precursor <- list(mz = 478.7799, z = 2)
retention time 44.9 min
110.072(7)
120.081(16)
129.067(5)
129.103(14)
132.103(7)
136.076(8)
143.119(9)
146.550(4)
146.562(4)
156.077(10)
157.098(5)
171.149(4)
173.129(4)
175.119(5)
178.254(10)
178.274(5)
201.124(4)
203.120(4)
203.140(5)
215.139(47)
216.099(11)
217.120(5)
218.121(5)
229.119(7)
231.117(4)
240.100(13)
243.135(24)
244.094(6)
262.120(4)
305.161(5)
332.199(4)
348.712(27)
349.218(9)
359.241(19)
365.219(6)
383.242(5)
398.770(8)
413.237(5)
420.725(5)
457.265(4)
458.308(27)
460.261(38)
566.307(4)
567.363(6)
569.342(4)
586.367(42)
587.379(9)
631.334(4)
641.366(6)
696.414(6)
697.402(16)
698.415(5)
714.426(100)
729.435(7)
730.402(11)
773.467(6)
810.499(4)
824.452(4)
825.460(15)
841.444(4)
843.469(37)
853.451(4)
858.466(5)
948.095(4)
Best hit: LEQQVRAL - firm
Modifications: none | Precursor error: +0.2 ppm | Share of listed intensity explained: 49% | Protein match: Protein max (MAX, P61244) | Protein positions: 95-102 | Observed mass: 955.545 Da | Residues whose order the peaks leave open: none
Peak identities:
132.103	y1
203.140	y2
359.241	y3
458.308	y4
586.367	y5
714.426	y6
843.469	y7
243.135	b2
825.460	b7
413.237	b7²⁺
569.342	y5-NH3
697.402	y6-NH3
215.139	a2

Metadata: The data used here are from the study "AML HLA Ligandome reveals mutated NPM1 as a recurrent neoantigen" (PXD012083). The sample was sourced from Homo sapiens. Experimental condition: clinical group: acute myeloid leukemia; extract: HLA-bound peptides (immunoprecipitation). Keep in mind that nobody digested this sample with a protease before measuring it. Fragmentation was done with HCD.